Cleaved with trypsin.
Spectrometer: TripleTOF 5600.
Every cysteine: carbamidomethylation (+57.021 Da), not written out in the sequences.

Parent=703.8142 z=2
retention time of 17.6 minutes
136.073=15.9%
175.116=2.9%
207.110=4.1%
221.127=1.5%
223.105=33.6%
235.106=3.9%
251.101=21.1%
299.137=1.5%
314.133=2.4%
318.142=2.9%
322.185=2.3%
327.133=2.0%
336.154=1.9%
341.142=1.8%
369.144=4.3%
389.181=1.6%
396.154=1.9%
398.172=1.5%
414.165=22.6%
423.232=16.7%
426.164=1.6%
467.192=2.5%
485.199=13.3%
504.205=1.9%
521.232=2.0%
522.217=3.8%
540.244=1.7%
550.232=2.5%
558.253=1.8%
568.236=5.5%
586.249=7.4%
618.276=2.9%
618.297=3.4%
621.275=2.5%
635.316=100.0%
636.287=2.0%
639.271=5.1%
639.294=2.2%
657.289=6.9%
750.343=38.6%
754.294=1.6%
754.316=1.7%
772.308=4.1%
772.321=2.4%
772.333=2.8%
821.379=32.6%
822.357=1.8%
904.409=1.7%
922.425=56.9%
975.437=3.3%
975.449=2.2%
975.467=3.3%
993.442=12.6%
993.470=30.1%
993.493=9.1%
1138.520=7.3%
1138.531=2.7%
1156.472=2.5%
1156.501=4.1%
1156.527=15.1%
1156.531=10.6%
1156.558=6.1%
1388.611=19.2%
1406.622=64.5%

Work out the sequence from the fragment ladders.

At charge 2+, a precursor m/z of 703.8142 gives a neutral mass of 1405.614 Da.

y series, read from the C-terminus, starting from water plus a proton (19.018):
y1 175.116: +156.098 = R
y2 322.185: +147.069 = F
y3 423.232: +101.047 = T
y5 635.316: +212.084 = a gap, perhaps D + P
y6 750.343: +115.027 = D
y7 821.379: +71.036 = A
y8 922.425: +101.046 = T
y9 993.470: +71.045 = A
y10 1156.527: +163.057 = Y
From the last y ion to the whole peptide (MH+): 250.09 = a gap, perhaps S + Y

b ladder, read from the N-terminal end, beginning with a proton (1.007):
b2 251.101: +250.094 = a gap, perhaps S + Y
b3 414.165: +163.064 = Y
b4 485.199: +71.034 = A
b5 586.249: +101.050 = T
b6 657.289: +71.040 = A
b7 772.321: +115.032 = D

These singly charged ions give only part of the sequence: [gap 250.094]YATAD[gap 212.084]TFR.

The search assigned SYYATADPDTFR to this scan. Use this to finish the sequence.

SY weighs 250.095, for the gap of 250.094.
PD weighs 212.080, for the gap of 212.084.
Calculated mass 1405.615 Da; observed 1405.614 Da.

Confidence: 0.99
Peak identities:
136.073 imm. Y
175.116 y1
207.110 internal YA-CO
223.105 a2
235.106 internal YA
251.101 b2
299.137 internal YY-CO
314.133 internal PDT
318.142 internal YAT-H2O
322.185 y2
327.133 internal YY
336.154 internal YAT
396.154 b3-H2O
398.172 internal YYA
414.165 b3
423.232 y3
467.192 b4-H2O
485.199 b4
521.232 y4-NH3
558.253 a5
568.236 b5-H2O
586.249 b5
618.297 y5-NH3
635.316 y5
639.271 b6-H2O
657.289 b6
750.343 y6
754.294 b7-H2O
772.321 b7
821.379 y7
904.409 y8-H2O
922.425 y8
975.449 y9-H2O
993.470 y9
1138.520 y10-H2O
1156.527 y10
1406.622 p